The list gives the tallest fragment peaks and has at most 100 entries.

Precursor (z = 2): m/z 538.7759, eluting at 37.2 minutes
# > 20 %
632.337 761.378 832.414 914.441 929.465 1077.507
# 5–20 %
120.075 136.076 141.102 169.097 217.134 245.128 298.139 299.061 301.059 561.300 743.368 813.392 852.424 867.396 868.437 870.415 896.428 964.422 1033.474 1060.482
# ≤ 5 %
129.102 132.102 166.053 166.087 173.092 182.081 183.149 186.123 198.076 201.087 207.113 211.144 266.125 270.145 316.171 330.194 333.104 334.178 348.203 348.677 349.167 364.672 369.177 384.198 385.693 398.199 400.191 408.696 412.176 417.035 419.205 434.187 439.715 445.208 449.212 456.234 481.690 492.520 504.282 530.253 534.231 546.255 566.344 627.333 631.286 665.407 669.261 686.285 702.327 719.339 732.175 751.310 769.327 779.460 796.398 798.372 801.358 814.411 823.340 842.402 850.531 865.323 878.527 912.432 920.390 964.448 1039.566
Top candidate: FPAEAGRDTL (prob. 99%)
PTMs: none | Theoretical neutral mass: 1075.5298 Da | Mass error: +6.9 ppm | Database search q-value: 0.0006 | From protein: Ubiquitin carboxyl-terminal hydrolase 10 (USP10, Q14694) | Taxon: Homo sapiens | Order not shown by the fragments: R7-T9
Peak labels: 132.102 y1+; 141.102 int(PA-CO); 169.097 int(PA); 173.092 int(AE-CO); 201.087 int(AE); 217.134 a2+; 245.128 b2+; 298.139 int(PAE); 369.177 int(PAEA); 400.191 int(AGRD); 445.208 b4+; 456.234 y9-H2O++; 504.282 y4+; 530.253 precursor-NH3++; 561.300 y5+; 632.337 y6+; 743.368 y7-H2O+; 761.378 y7+; 814.411 y8-H2O+; 832.414 y8+; 912.432 y9-NH3+; 929.465 y9+
Probable co-eluting peptide: LPPSHPDPAF, charge 2, m/z 539.27; its peaks: 166.087 y1+; 211.144 b2+; 334.178 y3+; 546.255 y5+; 867.396 y8+; 964.448 y9+

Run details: The material is from Homo sapiens. Recorded for this sample: strain: C1R.B*35:01; material: B-lymphoblastoid cells; genotype: transfected with HLA-B*35:01; treatment: uninfected; extract: HLA class I peptides immunopurified with W6/32 antibody; fraction: pool 5. The peptides were not produced by a protease digestion step. Mass spectrometer: Q Exactive.